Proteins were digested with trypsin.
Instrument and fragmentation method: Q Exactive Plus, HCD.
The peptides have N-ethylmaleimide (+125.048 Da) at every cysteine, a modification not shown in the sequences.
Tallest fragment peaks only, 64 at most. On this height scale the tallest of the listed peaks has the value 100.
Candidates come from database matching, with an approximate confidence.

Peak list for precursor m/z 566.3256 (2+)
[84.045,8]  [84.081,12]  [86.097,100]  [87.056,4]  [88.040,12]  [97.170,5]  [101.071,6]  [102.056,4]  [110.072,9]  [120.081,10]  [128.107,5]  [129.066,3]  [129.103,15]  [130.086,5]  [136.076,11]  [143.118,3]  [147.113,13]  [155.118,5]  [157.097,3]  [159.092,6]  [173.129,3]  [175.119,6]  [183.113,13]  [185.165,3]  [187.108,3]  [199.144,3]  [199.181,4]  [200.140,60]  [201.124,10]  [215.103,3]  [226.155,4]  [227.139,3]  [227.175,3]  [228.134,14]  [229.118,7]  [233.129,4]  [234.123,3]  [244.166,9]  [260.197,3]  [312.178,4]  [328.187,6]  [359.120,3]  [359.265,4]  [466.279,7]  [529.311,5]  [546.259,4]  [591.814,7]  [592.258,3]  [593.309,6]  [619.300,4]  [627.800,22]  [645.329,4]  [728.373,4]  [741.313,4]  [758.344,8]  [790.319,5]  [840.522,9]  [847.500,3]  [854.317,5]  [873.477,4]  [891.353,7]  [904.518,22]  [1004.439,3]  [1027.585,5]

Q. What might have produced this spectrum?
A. NIGEM[Oxidation]VLVLK 99%

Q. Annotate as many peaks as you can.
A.
147.113	y1
260.197	y2
359.265	y3
847.500	y7
904.518	y8
228.134	b2
129.103	y1-H2O
130.086	y1-NH3
840.522	y8-CH4SO
87.056	a1
200.140	a2
84.045	imm E-H2O
84.081	imm K-NH3
86.097	imm L/I
102.056	imm E